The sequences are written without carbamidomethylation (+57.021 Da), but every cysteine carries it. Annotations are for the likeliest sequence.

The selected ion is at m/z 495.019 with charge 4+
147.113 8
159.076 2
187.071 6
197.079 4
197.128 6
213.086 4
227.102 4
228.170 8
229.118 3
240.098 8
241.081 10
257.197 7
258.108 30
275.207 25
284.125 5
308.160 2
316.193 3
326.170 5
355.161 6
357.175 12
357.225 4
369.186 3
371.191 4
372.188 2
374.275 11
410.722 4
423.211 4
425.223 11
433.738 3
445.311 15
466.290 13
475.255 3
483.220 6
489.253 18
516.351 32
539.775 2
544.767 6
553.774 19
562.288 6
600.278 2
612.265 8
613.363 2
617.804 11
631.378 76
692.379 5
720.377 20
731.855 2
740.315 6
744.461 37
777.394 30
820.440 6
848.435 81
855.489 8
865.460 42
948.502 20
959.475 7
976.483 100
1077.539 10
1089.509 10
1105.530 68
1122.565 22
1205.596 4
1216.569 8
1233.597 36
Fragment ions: 147.113 = y1, 159.076 = int EG-CO, 187.071 = int EG, 227.102 = int PE, 228.170 = int VK, 229.118 = int ID, 240.098 = int QE-H2O, 257.197 = y2-H2O, 258.108 = int QE, 275.207 = y2, 284.125 = int PEG, 316.193 = y6 2+, 326.170 = b9 3+, 355.161 = int PEGA, 357.175 = int QID, 357.225 = b3, 369.186 = b10 3+, 371.191 = int EQI, 374.275 = y3, 445.311 = y4, 483.220 = int PEGAQ, 516.351 = y5, 544.767 = b10-NH3 2+, 612.265 = int PEGAQE, 613.363 = y6-H2O, 631.378 = y6, 692.379 = a6, 720.377 = b6, 744.461 = y7, 777.394 = b7, 820.440 = a8, 848.435 = b8, 855.489 = y8-NH3, 948.502 = a9, 959.475 = b9-NH3, 976.483 = b9, 1077.539 = a10, 1105.530 = b10, 1205.596 = a11, 1216.569 = b11-NH3, 1233.597 = b11
First choice: RLSHPEGAQEQIDAAVKK (almost certain, 99%)
Modified residues: none
Formula: C84H141N27O28
Calculated mass: 1976.0439 Da
Bonds covered: 13 of 17
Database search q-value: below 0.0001
Protein match: Phosphoacetylglucosamine mutase (SMACR_05188, A0A8S8ZSI7)
Location: 482-499
Neutral mass: 1976.047 Da
Order not shown by the fragments: R1-S3, H4-E6

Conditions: Source organism: Sordaria macrospora. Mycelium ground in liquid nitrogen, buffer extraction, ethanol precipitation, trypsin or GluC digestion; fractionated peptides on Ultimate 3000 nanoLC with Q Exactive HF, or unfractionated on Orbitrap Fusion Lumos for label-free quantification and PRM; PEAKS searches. The sample: strain: R19027 (wild type); genotype: wild type; genome: PRJNA391581; material: mycelium; time: 7 days; medium: BMM liquid medium; method: trypsin digestion, pH 8. Peptides were generated by digestion with trypsin.